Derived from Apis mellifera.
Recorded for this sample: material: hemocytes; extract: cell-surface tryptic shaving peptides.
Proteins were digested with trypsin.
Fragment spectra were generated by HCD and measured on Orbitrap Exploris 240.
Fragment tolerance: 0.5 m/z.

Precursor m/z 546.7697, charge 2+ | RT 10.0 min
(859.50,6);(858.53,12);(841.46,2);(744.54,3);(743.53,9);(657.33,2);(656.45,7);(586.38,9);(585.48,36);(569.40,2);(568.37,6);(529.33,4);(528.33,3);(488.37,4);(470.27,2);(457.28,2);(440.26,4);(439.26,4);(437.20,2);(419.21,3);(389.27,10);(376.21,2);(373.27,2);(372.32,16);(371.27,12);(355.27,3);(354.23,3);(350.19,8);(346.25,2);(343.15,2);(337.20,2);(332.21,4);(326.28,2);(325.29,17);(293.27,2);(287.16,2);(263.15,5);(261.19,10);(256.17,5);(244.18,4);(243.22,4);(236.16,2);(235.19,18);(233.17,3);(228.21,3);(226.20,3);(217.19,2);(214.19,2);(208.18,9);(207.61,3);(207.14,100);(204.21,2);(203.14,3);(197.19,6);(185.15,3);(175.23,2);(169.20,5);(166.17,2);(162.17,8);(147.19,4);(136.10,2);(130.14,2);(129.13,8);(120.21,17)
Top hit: SFDSAPVQNK
Probability correct: 0.99
Modifications: none
Calculated mass: 1091.5247 Da
Precursor error: +0.1 ppm
Matched intensity: 72%
Bond coverage: 8 of 9
Organism: Apis mellifera
Observed mass: 1091.525 Da
Residues the ladder does not order: S1-F2
Labelled peaks: 120.21 (imm. F); 129.13 (y1-H2O); 147.19 (y1); 207.14 (a2); 217.19 (b2-H2O); 235.19 (b2); 243.22 (y2-H2O); 244.18 (y2-NH3); 261.19 (y2); 332.21 (b3-H2O); 350.19 (b3); 371.27 (y3-H2O); 372.32 (y7(2+) or y3-NH3); 389.27 (y3); 419.21 (b4-H2O); 437.20 (b4); 488.37 (y4); 568.37 (y5-NH3); 569.40 (y5-NH3 13C); 585.48 (y5); 586.38 (y5 13C); 656.45 (y6); 657.33 (y6 13C); 743.53 (y7); 744.54 (y7 13C); 841.46 (y8-NH3); 858.53 (y8); 859.50 (y8 13C)